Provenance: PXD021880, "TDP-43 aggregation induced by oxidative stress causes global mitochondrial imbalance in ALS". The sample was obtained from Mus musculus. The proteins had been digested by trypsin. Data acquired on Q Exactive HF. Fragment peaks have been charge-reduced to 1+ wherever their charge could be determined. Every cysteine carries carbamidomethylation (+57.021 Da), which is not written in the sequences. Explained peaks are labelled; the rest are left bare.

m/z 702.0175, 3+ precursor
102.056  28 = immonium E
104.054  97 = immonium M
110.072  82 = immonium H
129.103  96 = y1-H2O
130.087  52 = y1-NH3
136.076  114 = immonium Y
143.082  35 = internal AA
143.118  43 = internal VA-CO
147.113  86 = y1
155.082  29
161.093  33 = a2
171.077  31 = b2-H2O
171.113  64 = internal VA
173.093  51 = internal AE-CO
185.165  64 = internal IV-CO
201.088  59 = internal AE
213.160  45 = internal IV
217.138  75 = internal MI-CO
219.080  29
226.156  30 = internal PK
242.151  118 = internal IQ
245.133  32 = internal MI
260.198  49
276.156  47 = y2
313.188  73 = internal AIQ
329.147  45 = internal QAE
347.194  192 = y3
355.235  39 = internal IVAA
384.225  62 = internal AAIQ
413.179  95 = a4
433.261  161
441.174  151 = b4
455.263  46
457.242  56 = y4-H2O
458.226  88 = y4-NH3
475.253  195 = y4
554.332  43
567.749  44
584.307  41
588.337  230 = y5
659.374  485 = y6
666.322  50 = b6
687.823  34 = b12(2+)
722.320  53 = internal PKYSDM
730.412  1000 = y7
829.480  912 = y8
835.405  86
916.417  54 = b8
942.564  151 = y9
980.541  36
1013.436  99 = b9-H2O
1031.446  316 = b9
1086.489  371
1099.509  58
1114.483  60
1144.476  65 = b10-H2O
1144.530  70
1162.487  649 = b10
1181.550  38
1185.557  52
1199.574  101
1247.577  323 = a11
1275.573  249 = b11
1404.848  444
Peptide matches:
  STDHPKYSDMIVAAIQAEK	99%
Elemental formula: C91H146N24O31S; Theoretical neutral mass: 2103.0307 Da; Error: +0.0 ppm; Share of listed intensity explained: 80%; Measured neutral mass: 2103.031 Da